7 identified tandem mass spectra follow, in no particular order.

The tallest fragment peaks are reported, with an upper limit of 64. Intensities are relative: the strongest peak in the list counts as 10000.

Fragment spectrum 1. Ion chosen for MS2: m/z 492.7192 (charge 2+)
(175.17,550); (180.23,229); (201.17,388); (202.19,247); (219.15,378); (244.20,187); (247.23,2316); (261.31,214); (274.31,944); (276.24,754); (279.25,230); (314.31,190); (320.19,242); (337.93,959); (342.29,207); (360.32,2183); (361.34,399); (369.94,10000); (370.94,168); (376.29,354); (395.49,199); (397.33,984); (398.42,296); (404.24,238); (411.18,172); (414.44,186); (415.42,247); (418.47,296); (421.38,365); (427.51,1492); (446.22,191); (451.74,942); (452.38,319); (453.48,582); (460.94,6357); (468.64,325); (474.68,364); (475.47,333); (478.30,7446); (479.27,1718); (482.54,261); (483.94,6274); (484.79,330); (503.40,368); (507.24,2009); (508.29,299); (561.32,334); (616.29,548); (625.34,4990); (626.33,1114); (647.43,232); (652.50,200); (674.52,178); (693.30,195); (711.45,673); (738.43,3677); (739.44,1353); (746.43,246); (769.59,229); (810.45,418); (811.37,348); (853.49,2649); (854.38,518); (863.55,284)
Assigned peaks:
175.17 → y1
219.15 → a2
247.23 → b2
274.31 → y2
342.29 → b3-H2O
360.32 → b3
361.34 → b3 isotope
369.94 → y6 2+
404.24 → y3-NH3
421.38 → y3
427.51 → y7 2+
478.30 → y4
479.27 → y4 isotope
483.94 → p-H2O 2+
507.24 → b4
508.29 → b4 isotope
625.34 → y5
626.33 → y5 isotope
693.30 → b6-H2O
711.45 → b6
738.43 → y6
739.44 → y6 isotope
810.45 → b7
853.49 → y7
854.38 → y7 isotope
Best match: MDLM[+15.9949]GM[+15.9949]VR [confident]
PTMs: oxidation on M4 and oxidation on M6 | Theoretical neutral mass: 983.4238 Da | Order taken from the database: none

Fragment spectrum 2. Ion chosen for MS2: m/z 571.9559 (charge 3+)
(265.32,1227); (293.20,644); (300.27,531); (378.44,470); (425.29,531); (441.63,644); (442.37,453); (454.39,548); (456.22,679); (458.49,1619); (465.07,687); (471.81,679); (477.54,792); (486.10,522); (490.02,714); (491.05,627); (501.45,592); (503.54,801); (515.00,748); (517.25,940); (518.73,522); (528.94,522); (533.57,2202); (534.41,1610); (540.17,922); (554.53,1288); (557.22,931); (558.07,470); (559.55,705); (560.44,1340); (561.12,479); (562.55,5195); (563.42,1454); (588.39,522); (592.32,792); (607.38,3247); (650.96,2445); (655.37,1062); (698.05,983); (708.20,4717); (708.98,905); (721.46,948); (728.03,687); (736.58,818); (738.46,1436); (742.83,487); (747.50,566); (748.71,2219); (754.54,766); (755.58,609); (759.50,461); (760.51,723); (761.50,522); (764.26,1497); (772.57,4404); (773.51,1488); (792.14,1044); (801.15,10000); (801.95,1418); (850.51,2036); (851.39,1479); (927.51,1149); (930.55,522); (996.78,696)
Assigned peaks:
300.27 → b3
441.63 → y8 2+
477.54 → y9 2+
540.17 → y5
607.38 → y11 2+
650.96 → y12 2+
655.37 → y6
708.20 → y13 2+
754.54 → y7
772.57 → y14 2+
801.15 → y15 2+
Best match: LGENSFLAQVDAGQHK [confident]
PTMs: none | Theoretical neutral mass: 1712.8482 Da | Order taken from the database: F6-L7, A12-K16

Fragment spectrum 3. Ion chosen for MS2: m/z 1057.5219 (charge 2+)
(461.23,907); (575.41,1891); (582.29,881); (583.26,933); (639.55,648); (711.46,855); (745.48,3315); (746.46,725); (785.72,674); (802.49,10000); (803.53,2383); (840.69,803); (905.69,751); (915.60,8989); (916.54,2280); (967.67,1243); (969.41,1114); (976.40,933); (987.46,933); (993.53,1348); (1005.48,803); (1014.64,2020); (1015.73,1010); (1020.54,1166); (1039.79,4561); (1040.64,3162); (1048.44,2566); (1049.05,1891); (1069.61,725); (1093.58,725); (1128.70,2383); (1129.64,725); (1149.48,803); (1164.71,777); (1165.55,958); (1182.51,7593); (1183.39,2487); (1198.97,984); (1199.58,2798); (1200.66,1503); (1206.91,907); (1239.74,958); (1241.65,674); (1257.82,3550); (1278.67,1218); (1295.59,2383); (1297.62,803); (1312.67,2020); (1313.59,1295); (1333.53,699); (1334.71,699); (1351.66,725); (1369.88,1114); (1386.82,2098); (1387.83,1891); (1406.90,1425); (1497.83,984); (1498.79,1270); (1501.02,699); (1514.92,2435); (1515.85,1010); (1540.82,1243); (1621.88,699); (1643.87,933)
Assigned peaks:
461.23 → y4
575.41 → y5
582.29 → b5-H2O
583.26 → b5-NH3
711.46 → b6-NH3
745.48 → y7
746.46 → y7 isotope
802.49 → y8
803.53 → y8 isotope
915.60 → y9
916.54 → y9 isotope
969.41 → b8-NH3
993.53 → y18 2+
1014.64 → y10
1015.73 → y10 isotope
1048.44 → p-H2O 2+
1128.70 → y11
1129.64 → y11 isotope
1182.51 → b10-NH3
1183.39 → b10-NH3 isotope
1199.58 → b10
1200.66 → b10 isotope
1239.74 → y12-H2O
1257.82 → y12
1295.59 → b11-NH3
1312.67 → b11
1313.59 → b11 isotope
1351.66 → b12-H2O
1386.82 → y13
1387.83 → y13 isotope
1497.83 → y14-NH3
1514.92 → y14
1515.85 → y14 isotope
1643.87 → y15
Best match: QDNIEQEENVLGGLNSNLK [confident]
PTMs: none | Theoretical neutral mass: 2113.0287 Da | Order taken from the database: D2-I4, G13-L14, S16-K19

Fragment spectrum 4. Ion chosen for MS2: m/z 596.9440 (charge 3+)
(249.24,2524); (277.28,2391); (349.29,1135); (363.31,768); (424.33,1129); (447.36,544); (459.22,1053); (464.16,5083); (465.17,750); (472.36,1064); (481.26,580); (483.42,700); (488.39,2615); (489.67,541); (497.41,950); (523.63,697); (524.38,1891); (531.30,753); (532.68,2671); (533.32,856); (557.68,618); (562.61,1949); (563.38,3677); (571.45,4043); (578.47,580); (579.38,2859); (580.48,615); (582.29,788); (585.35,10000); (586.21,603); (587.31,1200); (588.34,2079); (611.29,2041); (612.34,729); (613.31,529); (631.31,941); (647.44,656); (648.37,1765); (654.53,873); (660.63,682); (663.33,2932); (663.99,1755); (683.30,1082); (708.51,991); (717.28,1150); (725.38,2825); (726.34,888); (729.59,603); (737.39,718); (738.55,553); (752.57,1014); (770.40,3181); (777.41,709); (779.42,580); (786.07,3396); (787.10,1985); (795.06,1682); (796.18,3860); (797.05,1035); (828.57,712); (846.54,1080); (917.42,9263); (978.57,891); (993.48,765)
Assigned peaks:
349.29 → y3
363.31 → y6 2+
464.16 → y4
465.17 → y4 isotope
472.36 → y8 2+
488.39 → b9-H2O 2+
497.41 → b9 2+
532.68 → b10 2+
571.45 → y10 2+
611.29 → y5
612.34 → y5 isotope
631.31 → b6-NH3
648.37 → b6
654.53 → b12-H2O 2+
663.33 → b12 2+
663.99 → y12 2+
725.38 → y6
726.34 → y6 isotope
779.42 → y7-NH3
786.07 → y14-H2O 2+
795.06 → y14 2+
796.18 → y7
797.05 → y7 isotope
846.54 → b8
993.48 → b9
Best match: VTFDNAPTFANFDSSR [confident]
PTMs: none | Theoretical neutral mass: 1787.8115 Da | Order taken from the database: V1-T2, F3-D4, N5-A6, P7-T8, S14-R16

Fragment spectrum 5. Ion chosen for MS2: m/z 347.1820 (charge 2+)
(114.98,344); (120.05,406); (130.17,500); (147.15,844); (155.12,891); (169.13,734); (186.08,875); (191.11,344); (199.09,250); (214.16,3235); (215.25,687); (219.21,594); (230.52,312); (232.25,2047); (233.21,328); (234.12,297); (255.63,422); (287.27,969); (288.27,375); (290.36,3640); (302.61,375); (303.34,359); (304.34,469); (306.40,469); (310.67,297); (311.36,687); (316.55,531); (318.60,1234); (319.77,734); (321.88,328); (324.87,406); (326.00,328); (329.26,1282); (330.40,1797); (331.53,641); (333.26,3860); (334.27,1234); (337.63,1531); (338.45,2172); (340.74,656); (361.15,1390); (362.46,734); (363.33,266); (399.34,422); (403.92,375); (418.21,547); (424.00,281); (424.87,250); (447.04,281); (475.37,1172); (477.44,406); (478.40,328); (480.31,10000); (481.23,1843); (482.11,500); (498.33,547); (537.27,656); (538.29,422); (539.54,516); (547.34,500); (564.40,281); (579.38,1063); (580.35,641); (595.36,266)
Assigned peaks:
120.05 → imm(F)
130.17 → y1-NH3
147.15 → y1
186.08 → a3
214.16 → b3
290.36 → y5 2+
333.26 → y3
338.45 → p-H2O 2+
361.15 → b4
418.21 → b5
480.31 → y4
481.23 → y4 isotope
547.34 → b6
579.38 → y5
Best match: GGVFGEK [confident]
PTMs: none | Theoretical neutral mass: 692.3493 Da | Order taken from the database: none

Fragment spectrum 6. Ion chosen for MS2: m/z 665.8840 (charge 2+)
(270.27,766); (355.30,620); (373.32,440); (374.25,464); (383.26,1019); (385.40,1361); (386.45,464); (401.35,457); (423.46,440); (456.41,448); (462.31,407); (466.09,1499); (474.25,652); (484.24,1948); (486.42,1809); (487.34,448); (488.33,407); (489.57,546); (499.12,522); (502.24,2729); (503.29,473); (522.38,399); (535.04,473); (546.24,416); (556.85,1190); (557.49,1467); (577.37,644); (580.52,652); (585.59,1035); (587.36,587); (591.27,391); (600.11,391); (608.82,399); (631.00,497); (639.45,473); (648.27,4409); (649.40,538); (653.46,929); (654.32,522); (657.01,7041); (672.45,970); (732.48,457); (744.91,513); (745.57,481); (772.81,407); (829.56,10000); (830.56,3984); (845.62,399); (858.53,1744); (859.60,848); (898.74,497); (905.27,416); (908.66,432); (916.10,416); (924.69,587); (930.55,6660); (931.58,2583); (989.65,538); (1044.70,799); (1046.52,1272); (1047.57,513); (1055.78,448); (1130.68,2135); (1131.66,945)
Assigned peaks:
373.32 → a4
383.26 → b4-H2O
401.35 → b4
466.09 → y8 2+
474.25 → a5
484.24 → b5-H2O
502.24 → b5
503.29 → b5 isotope
556.85 → y10-H2O 2+
657.01 → p-H2O 2+
732.48 → y6
829.56 → y7
830.56 → y7 isotope
908.66 → b9
930.55 → y8
931.58 → y8 isotope
1130.68 → y10
1131.66 → y10 isotope
Best match: AESITPPIVYIK [confident]
PTMs: none | Theoretical neutral mass: 1329.7544 Da | Order taken from the database: A1-E2, S3-I4, P7-V9, Y10-K12

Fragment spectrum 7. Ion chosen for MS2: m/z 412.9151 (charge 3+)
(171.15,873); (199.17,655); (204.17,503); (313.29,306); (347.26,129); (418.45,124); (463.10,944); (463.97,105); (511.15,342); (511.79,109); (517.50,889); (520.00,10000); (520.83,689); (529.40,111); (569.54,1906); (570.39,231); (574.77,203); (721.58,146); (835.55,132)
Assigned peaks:
171.15 → a2
199.17 → b2
204.17 → y2
313.29 → b3
463.10 → y9 2+
517.50 → b10 2+
520.00 → y10 2+
529.40 → y5
569.54 → y11 2+
Best match: VVNPLGKPIDGK [probable]
PTMs: none | Theoretical neutral mass: 1235.7238 Da | Order taken from the database: P4-K7, P8-D10, G11-K12

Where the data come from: The study covers Bathymodiolus thermophilus and Bathymodiolus azoricus. Recorded for this sample: material: gill tissue. The peptides result from digestion with trypsin. Fragment m/z values are accurate only to about 0.5.